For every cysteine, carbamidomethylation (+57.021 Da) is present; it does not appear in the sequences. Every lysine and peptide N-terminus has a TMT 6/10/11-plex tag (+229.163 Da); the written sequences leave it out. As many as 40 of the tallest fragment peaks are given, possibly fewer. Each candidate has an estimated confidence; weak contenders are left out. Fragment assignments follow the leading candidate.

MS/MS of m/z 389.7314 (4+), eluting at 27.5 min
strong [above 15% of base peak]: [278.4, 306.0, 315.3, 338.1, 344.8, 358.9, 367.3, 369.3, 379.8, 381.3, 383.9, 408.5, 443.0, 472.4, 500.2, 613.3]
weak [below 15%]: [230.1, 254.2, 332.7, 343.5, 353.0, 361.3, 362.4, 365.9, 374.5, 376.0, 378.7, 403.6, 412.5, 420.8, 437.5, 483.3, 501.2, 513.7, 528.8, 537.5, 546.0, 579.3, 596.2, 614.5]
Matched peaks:
y2: 230.1
b6+++: 315.3
b7+++: 353.0
b4++: 358.9
b1: 367.3
b5++: 408.5
y7++: 420.8
b6++: 472.4
y4: 500.2
y4 M+1: 501.2
b7++: 528.8
y9++: 546.0
b3: 579.3
y5: 613.3
y5 M+1: 614.5
Top hit: HVLHVQLNRPN 99%
Modified residues: only the fixed ones | Molecular formula: C66[13C]4H115N22[15N]O17 | Theoretical neutral mass: 1554.8946 Da | Backbone bonds with an ion: 8 of 10 | Termini: one end was not made by the enzyme | Stretches of unproven order: N8-R9, P10-N11

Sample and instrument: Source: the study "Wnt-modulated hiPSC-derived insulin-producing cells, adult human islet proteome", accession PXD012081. The sample material stems from Homo sapiens. The sample: run type: fraction series; material: hiPSC-derived pancreatic endocrine cells and adult pancreatic islets (mixed in TMT pool); extract: basic pH reversed-phase peptide fraction. The digest was prepared with trypsin. Fragmentation: CID; instrument: Orbitrap Fusion. MS2 resolution: low (0.5 m/z tolerance).